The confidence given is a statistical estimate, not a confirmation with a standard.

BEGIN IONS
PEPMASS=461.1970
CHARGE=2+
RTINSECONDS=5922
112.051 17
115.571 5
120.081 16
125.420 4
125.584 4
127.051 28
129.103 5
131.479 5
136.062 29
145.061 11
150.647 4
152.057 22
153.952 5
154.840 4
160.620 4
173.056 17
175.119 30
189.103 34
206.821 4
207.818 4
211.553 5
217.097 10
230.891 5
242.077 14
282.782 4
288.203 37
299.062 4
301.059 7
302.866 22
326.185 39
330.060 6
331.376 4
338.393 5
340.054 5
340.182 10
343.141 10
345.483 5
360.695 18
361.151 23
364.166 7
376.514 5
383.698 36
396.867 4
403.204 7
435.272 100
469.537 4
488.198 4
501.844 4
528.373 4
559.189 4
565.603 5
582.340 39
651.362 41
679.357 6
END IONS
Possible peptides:
  GDS[Phospho]FFIR, 99%
Mods: phosphorylation on S3; Calculated monoisotopic mass: 920.3793 Da; Intensity explained: 51%; Bond coverage: 5 of 6; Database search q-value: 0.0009; Protein's organism: Homo sapiens; Measured neutral mass: 920.379 Da; Residues the ladder does not order: G1-D2
Peaks accounted for:
120.08 imm(F)
145.06 a2
173.06 b2
175.12 y1
242.08 b3-H3PO4
288.20 y2
326.19 y5-H3PO4²⁺
340.05 b3
383.70 y6-H3PO4²⁺
435.27 y3
582.34 y4
651.36 y5-H3PO4

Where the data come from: The sample under study is from Homo sapiens. Conditions of this sample: material: brain tissue, entorhinal cortex; clinical group: Alzheimer's disease (Braak stage III-IV); extract: Fe(III)-IMAC phosphopeptide enrichment. Digestion enzyme: trypsin. MS/MS on Q Exactive HF, fragmentation by HCD.